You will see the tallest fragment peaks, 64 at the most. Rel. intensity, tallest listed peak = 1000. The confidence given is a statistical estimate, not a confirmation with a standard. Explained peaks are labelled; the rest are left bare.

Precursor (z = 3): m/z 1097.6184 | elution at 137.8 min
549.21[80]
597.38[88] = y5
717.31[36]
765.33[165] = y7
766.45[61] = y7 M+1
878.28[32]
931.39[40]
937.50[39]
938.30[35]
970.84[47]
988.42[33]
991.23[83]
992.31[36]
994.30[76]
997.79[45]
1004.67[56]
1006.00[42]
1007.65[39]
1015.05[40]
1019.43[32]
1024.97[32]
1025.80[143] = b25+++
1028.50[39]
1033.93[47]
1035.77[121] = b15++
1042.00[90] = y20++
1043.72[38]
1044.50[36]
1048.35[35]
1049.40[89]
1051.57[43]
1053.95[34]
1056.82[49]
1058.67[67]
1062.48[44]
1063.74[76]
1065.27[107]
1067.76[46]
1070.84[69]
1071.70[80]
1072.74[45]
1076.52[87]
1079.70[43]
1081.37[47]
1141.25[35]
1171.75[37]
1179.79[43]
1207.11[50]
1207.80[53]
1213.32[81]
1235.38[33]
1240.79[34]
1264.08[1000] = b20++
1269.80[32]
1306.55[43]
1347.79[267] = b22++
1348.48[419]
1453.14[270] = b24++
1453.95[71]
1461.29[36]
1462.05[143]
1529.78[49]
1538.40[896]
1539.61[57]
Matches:
* (tmt)-K(tmt)PADIPQGSLAYLEQASANIPAPLK(ac)PT | 90%
Modifications: a TMT 6/10/11-plex tag on the N-terminus, a TMT 6/10/11-plex tag on K1 and acetylation on K25 | Theoretical neutral mass: 3289.8328 Da | Mass error: +0.2 ppm | Explained intensity: 35% | Bond coverage: 6 of 26 | Observed mass: 3289.833 Da | Residues the ladder does not order: K1-Q7, G8-Q15, A16-I20, P21-A22, P23-L24, P26-T27

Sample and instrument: The sample material stems from Homo sapiens. The sample: material: cells; health: high grade serous ovarian cancer; extract: acetyl-lysine peptide enrichment (acetylome); multiplexed conditions: cell line pairs (platinum-sensitive and resistant), carboplatin 8 h, 24 h or vehicle, plus bridge channel. The digestion used trypsin. Acquisition details: instrument Orbitrap Fusion, fragmentation CID. Fragment tolerance: 0.5 m/z.